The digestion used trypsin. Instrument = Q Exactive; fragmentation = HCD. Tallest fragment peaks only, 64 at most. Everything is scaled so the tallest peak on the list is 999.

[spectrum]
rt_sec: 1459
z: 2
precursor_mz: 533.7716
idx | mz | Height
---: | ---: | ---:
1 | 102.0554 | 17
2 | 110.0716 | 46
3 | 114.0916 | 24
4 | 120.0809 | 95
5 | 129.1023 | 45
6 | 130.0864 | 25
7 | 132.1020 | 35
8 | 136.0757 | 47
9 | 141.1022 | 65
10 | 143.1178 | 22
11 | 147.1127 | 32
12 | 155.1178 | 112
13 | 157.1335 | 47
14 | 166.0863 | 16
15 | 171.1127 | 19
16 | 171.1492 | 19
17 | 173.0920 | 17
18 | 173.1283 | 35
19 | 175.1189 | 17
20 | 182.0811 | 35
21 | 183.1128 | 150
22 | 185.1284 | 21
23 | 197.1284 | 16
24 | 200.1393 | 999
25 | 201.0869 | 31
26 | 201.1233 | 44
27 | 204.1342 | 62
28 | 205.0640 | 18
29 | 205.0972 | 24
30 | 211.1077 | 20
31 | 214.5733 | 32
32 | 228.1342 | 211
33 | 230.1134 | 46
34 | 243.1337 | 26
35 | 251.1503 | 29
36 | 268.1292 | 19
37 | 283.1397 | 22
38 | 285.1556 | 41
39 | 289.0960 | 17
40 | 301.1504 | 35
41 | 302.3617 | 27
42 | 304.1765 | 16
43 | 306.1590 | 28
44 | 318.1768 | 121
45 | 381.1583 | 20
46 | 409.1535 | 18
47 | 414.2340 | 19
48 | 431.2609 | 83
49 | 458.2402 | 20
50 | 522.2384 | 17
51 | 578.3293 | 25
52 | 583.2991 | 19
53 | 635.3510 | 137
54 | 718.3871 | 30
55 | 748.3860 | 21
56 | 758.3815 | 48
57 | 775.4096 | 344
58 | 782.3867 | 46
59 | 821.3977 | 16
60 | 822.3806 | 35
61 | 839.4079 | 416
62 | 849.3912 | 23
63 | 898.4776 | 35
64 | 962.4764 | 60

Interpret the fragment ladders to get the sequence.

Precursor m/z = 533.7716, charge = 2+, neutral mass = 1065.529 Da.

y ions read from the C-terminal end; the starting point is water plus a proton (19.018):
y1 147.1127: +128.0949 = K
y2 204.1342: +57.0215 = G
y3 318.1768: +114.0426 = N
y4 431.2609: +113.0841 = L/I
y5 578.3293: +147.0684 = F
y6 635.3510: +57.0217 = G
y7 782.3867: +147.0357 = M(+15.99)
y8 839.4079: +57.0212 = G
Interval from the last y ion to the full peptide (MH+): 227.13 = maybe A + R, or L/I + N, or Q + V; order not shown

For the b series, read from the N-terminus and start from a proton (1.007):
b2 228.1342: +227.1269 = maybe A + R, or L/I + N, or Q + V; order not shown
b3 285.1556: +57.0214 = G

So far the sequence reads [gap 227.1269]GM[Oxidation]GFLNGK, with masses in place of the unread parts. Read L as L or I.

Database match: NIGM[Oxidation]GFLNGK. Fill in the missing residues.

227.1269 Da is NI, whose residues add up to 227.127.
The whole peptide comes to 1065.528 Da, against 1065.529 measured.

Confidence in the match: 0.99
Identified fragments: imm. F = 120.08; y1-H2O = 129.10; y1-NH3 = 130.09; internal IG-CO = 143.12; y1 = 147.11; internal IG = 171.11; a2 = 200.14; y2 = 204.13; internal GM[Oxidation] = 205.06; internal GF = 205.10; b2-NH3 = 211.11; b2 = 228.13; b3-NH3 = 268.13; b3 = 285.16; y3-NH3 = 301.15; y3 = 318.18; internal GM[Oxidation]GF = 409.15; y4-NH3 = 414.23; y4 = 431.26; y5 = 578.33; y6 = 635.35; y7-CH4SO = 718.39; y8-CH4SO = 775.41; y7 = 782.39; y8-NH3 = 822.38; y8 = 839.41